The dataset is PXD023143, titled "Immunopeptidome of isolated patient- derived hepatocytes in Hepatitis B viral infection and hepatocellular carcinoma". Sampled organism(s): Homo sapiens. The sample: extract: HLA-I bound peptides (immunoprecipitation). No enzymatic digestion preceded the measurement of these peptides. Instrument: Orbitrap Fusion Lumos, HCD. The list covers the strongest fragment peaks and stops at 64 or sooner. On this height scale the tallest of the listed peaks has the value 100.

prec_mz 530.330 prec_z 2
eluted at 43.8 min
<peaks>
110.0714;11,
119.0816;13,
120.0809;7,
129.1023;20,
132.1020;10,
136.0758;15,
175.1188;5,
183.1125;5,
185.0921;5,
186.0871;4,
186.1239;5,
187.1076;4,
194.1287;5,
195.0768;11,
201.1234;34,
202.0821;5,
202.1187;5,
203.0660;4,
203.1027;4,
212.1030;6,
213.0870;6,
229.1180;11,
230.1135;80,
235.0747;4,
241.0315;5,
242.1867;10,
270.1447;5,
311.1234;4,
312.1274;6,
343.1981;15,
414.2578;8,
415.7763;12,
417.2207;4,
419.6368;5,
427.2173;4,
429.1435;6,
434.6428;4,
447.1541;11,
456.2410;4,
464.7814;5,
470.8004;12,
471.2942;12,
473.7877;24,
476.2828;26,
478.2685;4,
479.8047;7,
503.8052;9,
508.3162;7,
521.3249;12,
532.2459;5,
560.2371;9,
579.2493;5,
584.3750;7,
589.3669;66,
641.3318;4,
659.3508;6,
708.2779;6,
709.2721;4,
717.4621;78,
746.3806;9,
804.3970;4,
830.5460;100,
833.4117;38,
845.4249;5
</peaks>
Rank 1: TQLKLSRTI (confidence 0.99)
Mods: none; Share of listed intensity explained: 61%; Neutral mass: 1058.645 Da; Residues whose order the peaks leave open: S6-R7
Annotated peaks: 132.1020 y1; 183.1125 int LS-H2O; 201.1234 int LS; 202.1187 a2; 212.1030 b2-H2O; 213.0870 b2-NH3; 230.1135 b2; 242.1867 int LK; 343.1981 b3; 414.2578 b7²⁺; 415.7763 y7²⁺; 464.7814 b8²⁺; 470.8004 y8-H2O²⁺; 471.2942 b4; 476.2828 y4; 479.8047 y8²⁺; 521.3249 parent-H2O²⁺; 584.3750 b5; 589.3669 y5; 717.4621 y6; 830.5460 y7